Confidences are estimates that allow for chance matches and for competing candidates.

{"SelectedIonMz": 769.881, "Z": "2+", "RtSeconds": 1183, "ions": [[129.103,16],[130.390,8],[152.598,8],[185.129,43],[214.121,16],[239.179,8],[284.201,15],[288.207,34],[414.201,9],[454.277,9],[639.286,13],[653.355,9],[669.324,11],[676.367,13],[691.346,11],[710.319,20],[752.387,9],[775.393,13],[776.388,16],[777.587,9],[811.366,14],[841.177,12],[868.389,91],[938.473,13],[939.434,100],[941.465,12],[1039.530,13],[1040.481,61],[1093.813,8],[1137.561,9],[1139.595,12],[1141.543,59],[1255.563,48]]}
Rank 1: LAVNTTAGTASEM(+15.99)TR
P(correct): 50%
Alternative assignments: IAVNTTAGTASEM(+15.99)TR (50%)
Mass alone cannot separate the I and L versions.
Explained peaks for the first candidate: 939.434 = y9, 868.389 = y8, 1040.481 = y10, 1141.543 = y11, 1255.563 = y12, 185.129 = b2, 710.319 = y6, 214.121 = VN internal, 284.201 = b3, 811.366 = y7, 639.286 = y5, 653.355 = b7-18

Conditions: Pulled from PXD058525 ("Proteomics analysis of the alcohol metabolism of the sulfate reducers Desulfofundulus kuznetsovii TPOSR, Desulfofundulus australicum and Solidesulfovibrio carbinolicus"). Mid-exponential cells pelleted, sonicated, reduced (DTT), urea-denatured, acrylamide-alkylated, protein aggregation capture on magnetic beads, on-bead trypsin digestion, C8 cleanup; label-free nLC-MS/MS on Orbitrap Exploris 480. Sample conditions: material: cells; genotype: wild type; treatment: electron donor: methanol; dose: 20 mM; medium: sulfate basal medium with cobalt and vitamin B12; time: mid-exponential phase. Proteins were digested with trypsin. Note that the data were acquired on Orbitrap Exploris 480 with HCD fragmentation.